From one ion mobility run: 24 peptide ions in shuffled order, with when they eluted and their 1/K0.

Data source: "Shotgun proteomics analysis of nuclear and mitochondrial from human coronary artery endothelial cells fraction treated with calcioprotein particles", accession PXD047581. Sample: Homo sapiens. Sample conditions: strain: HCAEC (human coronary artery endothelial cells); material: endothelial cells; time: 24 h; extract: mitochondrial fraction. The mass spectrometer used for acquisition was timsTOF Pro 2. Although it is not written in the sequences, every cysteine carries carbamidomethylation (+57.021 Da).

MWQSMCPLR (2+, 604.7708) RT 26.4 min; 1/K0 = 0.886
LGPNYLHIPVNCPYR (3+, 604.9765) RT 32.7 min; 1/K0 = 0.771
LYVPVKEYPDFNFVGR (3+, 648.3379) RT 41.2 min; 1/K0 = 0.865
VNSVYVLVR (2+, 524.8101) RT 25.5 min; 1/K0 = 0.851
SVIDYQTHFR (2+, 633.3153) RT 18.6 min; 1/K0 = 0.933
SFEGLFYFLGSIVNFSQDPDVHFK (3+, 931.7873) RT 54.5 min; 1/K0 = 0.950
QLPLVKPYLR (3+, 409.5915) RT 26.5 min; 1/K0 = 0.780
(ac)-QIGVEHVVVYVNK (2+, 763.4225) RT 32.6 min; 1/K0 = 1.039
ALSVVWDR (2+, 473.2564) RT 25.9 min; 1/K0 = 0.809
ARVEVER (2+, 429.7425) RT 7.1 min; 1/K0 = 0.769
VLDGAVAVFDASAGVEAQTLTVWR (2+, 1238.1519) RT 51.6 min; 1/K0 = 1.308
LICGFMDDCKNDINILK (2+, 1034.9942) RT 38.7 min; 1/K0 = 1.202
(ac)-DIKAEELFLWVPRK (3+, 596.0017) RT 49.5 min; 1/K0 = 0.857
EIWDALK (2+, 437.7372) RT 31.1 min; 1/K0 = 0.769
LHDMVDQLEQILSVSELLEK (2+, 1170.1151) RT 53.2 min; 1/K0 = 1.270
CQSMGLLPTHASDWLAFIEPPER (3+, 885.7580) RT 51.1 min; 1/K0 = 1.096
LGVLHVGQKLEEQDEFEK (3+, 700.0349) RT 25.6 min; 1/K0 = 0.959
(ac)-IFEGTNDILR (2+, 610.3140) RT 47.4 min; 1/K0 = 0.932
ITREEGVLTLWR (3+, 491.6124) RT 31.6 min; 1/K0 = 0.799
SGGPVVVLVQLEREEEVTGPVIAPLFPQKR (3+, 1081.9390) RT 51.0 min; 1/K0 = 1.262
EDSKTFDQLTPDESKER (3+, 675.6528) RT 14.5 min; 1/K0 = 0.863
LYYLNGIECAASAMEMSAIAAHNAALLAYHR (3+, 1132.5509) RT 51.6 min; 1/K0 = 1.185
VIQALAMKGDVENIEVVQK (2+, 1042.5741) RT 32.8 min; 1/K0 = 1.242
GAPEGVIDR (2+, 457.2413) RT 11.6 min; 1/K0 = 0.783